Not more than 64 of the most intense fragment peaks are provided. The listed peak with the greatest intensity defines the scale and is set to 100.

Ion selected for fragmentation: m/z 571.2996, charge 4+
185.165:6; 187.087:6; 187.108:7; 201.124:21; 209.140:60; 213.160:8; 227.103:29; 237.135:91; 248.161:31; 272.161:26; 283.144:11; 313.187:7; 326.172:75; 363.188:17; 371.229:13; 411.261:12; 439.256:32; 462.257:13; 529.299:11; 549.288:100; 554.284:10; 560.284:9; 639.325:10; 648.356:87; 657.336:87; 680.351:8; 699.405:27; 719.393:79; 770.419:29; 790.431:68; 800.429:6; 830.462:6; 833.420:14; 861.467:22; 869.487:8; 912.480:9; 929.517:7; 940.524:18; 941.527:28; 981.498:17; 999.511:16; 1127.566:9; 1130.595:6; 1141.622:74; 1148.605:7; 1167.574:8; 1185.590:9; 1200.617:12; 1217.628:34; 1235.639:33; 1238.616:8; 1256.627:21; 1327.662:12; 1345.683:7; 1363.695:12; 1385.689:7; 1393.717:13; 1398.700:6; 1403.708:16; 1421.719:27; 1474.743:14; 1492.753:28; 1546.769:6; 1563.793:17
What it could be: {"HVPSKPVSNTTSWAAAVSVDTK": "99%"}
Calculated monoisotopic mass: 2281.1703 Da; Precursor error: -0.4 ppm; Share of listed intensity explained: 51%; Bond coverage: 11 of 21; From protein: RNA polymerase II degradation factor 1 (DEF1, P35732); Position in protein: 150-171; Residues whose order the peaks leave open: H1-V2, P3-T11, T21-K22
What each peak is: int VS = 187.11, a2 = 209.14, b2 = 237.14, y2 = 248.16, int PSK = 313.19, y3 = 363.19, y4 = 462.26, y5 = 549.29, y6 = 648.36, y7 = 719.39, y8 = 790.43, y9 = 861.47, b11-H2O = 1130.60, b11 = 1148.61, b12-H2O = 1217.63, b12 = 1235.64, a13 = 1393.72, b13-H2O = 1403.71, b13 = 1421.72, b14-H2O = 1474.74, b14 = 1492.75, b15-NH3 = 1546.77, b15 = 1563.79

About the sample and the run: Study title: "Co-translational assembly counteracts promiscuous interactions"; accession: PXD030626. Organism(s): Saccharomyces cerevisiae. Sample conditions: material: affinity pull-down eluate. Proteolysis was carried out with trypsin. The measurements were made on Orbitrap Fusion Lumos. Fragment peaks have been charge-reduced to 1+ wherever their charge could be determined.